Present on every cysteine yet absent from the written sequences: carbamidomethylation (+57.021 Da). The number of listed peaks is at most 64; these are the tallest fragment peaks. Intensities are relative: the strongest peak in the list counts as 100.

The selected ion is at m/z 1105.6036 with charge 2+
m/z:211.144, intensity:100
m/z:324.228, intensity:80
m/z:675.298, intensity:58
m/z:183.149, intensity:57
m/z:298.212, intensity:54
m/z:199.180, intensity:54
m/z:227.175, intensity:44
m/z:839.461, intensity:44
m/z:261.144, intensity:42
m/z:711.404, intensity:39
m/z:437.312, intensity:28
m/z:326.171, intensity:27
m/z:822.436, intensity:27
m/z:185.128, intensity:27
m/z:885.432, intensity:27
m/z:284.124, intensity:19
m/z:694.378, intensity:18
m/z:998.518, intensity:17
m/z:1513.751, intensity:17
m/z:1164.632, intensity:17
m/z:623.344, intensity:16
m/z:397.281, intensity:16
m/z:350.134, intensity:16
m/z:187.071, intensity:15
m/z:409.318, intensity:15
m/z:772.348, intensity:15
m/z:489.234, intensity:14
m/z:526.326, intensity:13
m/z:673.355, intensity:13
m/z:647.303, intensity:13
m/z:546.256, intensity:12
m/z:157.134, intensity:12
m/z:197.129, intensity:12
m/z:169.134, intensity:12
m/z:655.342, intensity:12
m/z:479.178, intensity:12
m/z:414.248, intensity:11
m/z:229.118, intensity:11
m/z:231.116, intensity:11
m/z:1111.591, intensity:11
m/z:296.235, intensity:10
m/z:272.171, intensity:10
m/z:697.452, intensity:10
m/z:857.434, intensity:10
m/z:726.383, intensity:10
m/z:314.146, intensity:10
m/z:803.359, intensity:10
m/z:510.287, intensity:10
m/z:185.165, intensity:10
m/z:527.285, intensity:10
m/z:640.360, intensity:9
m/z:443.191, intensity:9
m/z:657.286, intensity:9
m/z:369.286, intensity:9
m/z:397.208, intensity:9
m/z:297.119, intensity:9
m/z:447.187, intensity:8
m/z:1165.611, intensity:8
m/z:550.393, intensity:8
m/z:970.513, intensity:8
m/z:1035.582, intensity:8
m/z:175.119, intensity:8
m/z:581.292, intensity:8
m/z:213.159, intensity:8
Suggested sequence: AILVENAQPVEYGEPLIIIE (prob. 0.99)
Modified residues: none | Theoretical neutral mass: 2209.1882 Da | Explained intensity: 54% | Bond coverage: 11 of 19 | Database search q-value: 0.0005 | Observed mass: 2209.193 Da
Assigned peaks:
261.144  y2
697.452  y6
185.128  b2
298.212  b3
397.281  b4
526.326  b5
640.360  b6
711.404  b7
839.461  b8
1035.582  b10
1164.632  b11
1513.751  b14
623.344  b6-NH3
694.378  b7-NH3
822.436  b8-NH3
157.134  a2
369.286  a4
284.124  int GEP
314.146  int NAQ
324.228  int PLI
326.171  int PVE
350.134  int EYG
397.208  int GEPL
437.312  int PLII
443.191  int ENAQ
447.187  int YGEP
479.178  int EYGE
489.234  int PVEY
546.256  int PVEYG
550.393  int PLIII
675.298  int PVEYGE

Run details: The origin of the sample is Hyphomicrobium sp. MC8b. Sample conditions: strain: MC8b; material: cells; medium: mineral minimal medium; time: exponential phase; genome: PRJEB40967. Proteins were subjected to digestion with trypsin. Measured on Q Exactive HF.